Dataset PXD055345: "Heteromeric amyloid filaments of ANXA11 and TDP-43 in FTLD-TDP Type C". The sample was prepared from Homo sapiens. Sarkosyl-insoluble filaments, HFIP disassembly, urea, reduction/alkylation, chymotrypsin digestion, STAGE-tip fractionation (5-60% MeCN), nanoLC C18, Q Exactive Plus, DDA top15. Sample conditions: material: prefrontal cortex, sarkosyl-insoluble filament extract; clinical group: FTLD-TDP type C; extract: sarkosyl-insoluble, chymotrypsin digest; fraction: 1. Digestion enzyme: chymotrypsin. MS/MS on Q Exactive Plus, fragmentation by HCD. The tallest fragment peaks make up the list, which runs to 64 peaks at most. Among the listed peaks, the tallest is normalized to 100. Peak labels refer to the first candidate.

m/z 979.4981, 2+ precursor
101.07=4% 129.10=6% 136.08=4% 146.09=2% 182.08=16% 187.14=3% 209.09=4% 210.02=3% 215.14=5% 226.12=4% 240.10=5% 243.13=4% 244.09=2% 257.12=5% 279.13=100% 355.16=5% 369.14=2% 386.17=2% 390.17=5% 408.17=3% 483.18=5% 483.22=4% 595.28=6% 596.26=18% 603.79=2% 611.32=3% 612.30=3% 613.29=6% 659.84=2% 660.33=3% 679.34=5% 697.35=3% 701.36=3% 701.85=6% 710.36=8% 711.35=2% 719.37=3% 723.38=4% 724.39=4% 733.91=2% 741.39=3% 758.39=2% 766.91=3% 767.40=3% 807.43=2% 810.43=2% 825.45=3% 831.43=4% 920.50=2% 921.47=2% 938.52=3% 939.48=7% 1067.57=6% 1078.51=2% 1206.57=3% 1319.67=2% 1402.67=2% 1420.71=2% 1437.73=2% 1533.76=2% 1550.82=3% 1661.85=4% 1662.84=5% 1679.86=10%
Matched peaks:
101.07  a1+
136.08  imm(Y)
182.08  y1+
187.14  int(LT-CO)
215.14  int(LT)
226.12  int(PQ)
240.10  b2-NH3+
243.13  int(LE)
244.09  int(EN)
257.12  b2+
279.13  y2+
355.16  int(PQE)
369.14  b3-NH3+
386.17  b3+
390.17  y3-H2O+
408.17  y3+
483.18  b4-NH3+
483.22  int(PQEQ)
595.28  b5-H2O+
596.26  b5-NH3+
603.79  b10-NH3++
612.30  b10++
613.29  b5+
659.84  b11-H2O++
660.33  b11-NH3++
697.35  int(PQEQLT)
710.36  b12-H2O++
719.37  b12++
723.38  b6-H2O+
741.39  b6+
766.91  b13-H2O++
767.40  b13-NH3++
831.43  b14-H2O++
1078.51  b9-NH3+
1206.57  b10-NH3+
1420.71  b12-NH3+
1437.73  b12+
1550.82  b13+
1661.85  b14-H2O+
1662.84  b14-H2O+ 13C
1679.86  b14+
Suggested sequence: QQENLKPQEQLTLEPY (confidence 99%)
Chemical formula: C86H136N22O30
Bond coverage: 9 of 15
Organism: Homo sapiens
Precursor neutral mass: 1956.982 Da